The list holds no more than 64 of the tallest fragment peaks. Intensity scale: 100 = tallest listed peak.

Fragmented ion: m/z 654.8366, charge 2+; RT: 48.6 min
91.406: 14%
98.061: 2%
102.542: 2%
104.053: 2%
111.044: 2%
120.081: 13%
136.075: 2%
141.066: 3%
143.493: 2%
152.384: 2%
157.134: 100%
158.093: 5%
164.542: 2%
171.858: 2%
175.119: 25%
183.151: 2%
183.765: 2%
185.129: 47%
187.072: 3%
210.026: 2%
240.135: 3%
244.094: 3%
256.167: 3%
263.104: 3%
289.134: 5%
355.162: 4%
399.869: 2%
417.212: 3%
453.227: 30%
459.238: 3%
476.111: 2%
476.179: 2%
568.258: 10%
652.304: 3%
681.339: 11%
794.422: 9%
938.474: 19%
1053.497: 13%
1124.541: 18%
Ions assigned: {"y1": 175.119, "y3": 453.227, "y4": 568.258, "y5": 681.339, "y6": 794.422, "y8": 938.474, "y9": 1053.497, "y10": 1124.541, "b2": 185.129, "b3": 256.167, "y1-NH3": 158.093, "y2-NH3": 289.134, "a2": 157.134, "internal-AD": 187.072, "internal-ADG": 244.094, "internal-DF": 263.104, "imm(M)": 104.053, "imm(F)": 120.081}
Call: AIADGSLLDFMR - high
Modified residues: none; Calculated mass: 1307.6544 Da; Error: +3.3 ppm; Matched intensity: 84%; Bonds covered: 8 of 11; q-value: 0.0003; Order not shown by the fragments: A1-I2, G5-S6, F10-M11

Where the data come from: This sample is of Glycine max origin. Experimental condition: strain: Williams 82; material: stem; genotype: GmIFS2-YFP transgenic; treatment: Sclerotinia sclerotiorum infection; extract: anti-GFP co-immunoprecipitation. enzyme=trypsin. These spectra were measured on Q Exactive.